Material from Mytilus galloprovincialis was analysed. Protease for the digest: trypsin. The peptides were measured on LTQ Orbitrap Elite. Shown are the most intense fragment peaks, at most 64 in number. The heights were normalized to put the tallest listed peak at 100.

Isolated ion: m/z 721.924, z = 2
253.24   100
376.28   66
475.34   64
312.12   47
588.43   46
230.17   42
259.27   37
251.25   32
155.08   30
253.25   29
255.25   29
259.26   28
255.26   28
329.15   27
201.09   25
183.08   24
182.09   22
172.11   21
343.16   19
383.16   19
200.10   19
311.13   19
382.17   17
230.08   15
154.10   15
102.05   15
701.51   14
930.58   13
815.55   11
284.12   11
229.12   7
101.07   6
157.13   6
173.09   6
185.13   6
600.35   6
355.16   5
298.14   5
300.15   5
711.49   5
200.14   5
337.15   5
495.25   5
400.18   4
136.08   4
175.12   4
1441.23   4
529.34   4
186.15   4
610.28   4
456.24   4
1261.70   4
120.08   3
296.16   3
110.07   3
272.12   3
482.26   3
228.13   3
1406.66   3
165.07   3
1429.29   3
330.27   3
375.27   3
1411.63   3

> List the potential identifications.
QAEALDNLLVK[TMT6plex]
Confidence in the match: 99%
Competing matches: -

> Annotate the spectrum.
376.28 is y1, 475.34 is y2, 312.12 is b3-NH3, 588.43 is y3, 230.17 is intact tag, 329.15 is b3, 201.09 is int. AE, 183.08 is b2-NH3, 182.09 is b2-H2O, 172.11 is a2, 343.16 is int. LDN, 383.16 is b4-NH3, 200.10 is b2, 311.13 is b3-H2O, 382.17 is b4-H2O, 230.08 is int. DN, 102.05 is Imm-E, 701.51 is y4, 930.58 is y6, 815.55 is y5, 229.12 is int. LD, 101.07 is a1, 157.13 is int. AL-CO, 173.09 is int. AE-CO, 185.13 is int. AL, 300.15 is int. ALD, 200.14 is int. NL-CO, 495.25 is b5-H2O, 400.18 is b4, 610.28 is b6-H2O, 456.24 is int. LDNL, 272.12 is int. AEA, 228.13 is int. NL

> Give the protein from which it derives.
Adenylate kinase (MGAL_10B014075, A0A8B6GKD6), residues 104 to 114.

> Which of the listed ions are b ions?
b2, b3 and b4.

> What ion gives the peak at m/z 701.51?
The ion at m/z 701.51 is y4, corresponding to the last 4 residues (LLVK), charge 1+.